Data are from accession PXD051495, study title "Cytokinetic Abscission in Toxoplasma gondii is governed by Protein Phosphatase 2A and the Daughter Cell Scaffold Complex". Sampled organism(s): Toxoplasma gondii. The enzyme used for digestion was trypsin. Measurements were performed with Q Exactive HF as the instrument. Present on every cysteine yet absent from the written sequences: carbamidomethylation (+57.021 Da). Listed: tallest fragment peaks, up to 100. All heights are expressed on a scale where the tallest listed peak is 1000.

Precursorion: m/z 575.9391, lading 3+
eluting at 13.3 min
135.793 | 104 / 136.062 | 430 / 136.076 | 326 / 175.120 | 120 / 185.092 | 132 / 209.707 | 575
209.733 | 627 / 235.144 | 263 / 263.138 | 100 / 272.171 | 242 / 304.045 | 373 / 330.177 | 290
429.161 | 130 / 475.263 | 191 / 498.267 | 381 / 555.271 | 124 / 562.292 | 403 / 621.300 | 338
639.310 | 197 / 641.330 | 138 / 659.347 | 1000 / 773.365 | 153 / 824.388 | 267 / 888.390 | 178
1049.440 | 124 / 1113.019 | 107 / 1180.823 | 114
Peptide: ELTHASPSEDPSQTAR
Confidence: probable
Monoisotopic mass: 1724.7966 Da
Precursor mass error: -0.6 ppm
Backbone bonds with an ion: 5 of 15
Protein match: Uncharacterized protein (TGRH88_050710, A0A7J6JX58)
Taxon: Toxoplasma gondii
Observed mass: 1724.795 Da
Labelled peaks: 175.120: y1; 330.177: y6^2; 429.161: internal PSED; 475.263: y4; 562.292: y5; 621.300: b6-H2O; 639.310: b6; 641.330: y6-H2O; 659.347: y6